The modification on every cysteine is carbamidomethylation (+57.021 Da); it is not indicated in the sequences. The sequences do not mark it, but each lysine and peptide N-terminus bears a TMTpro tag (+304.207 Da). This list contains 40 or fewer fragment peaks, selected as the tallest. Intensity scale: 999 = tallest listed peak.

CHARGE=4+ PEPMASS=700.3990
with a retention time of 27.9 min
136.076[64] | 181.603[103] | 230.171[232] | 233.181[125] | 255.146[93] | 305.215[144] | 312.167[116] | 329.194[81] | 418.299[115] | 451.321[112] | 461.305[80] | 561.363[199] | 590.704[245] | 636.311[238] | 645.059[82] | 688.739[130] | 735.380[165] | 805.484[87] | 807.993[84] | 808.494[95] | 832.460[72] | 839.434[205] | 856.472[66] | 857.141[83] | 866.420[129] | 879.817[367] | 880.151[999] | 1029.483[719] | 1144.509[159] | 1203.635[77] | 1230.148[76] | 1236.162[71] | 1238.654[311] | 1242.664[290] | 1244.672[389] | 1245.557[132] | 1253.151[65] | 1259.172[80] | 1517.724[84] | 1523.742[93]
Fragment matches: 1029.483 (y9), 590.704 (b8+++), 636.311 (y6), 839.434 (y12++), 561.363 (b5++), 735.380 (y7), 1144.509 (y10), 305.215 (tag ion), 1245.557 (y11), 688.739 (b10+++), 866.420 (y8), 312.167 (y3-NH3), 255.146 (y2-NH3), 645.059 (b9+++), 329.194 (y3), 461.305 (b2), 136.076 (imm. Y)
Best match: GVKIDKTDYMVGSYGPR
ID confidence: very high
Mods: only the fixed ones
Calculated monoisotopic mass: 2797.5618 Da
Intensity explained: 42%
Backbone bonds with an ion: 9 of 16
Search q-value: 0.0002
Source protein: Rho GDP-dissociation inhibitor 1 (Arhgdia, Q99PT1)
Location: 136-152
Species: Mus musculus
Order not shown by the fragments: G1-V2, K3-D5, G12-Y14, G15-R17

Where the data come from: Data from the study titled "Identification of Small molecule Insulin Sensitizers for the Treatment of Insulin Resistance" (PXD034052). Sample species: Mus musculus. The sample: multiplex: pooled TMTpro-16plex channels of mixed experimental conditions. Proteolysis: trypsin. Acquired on Orbitrap Eclipse with HCD.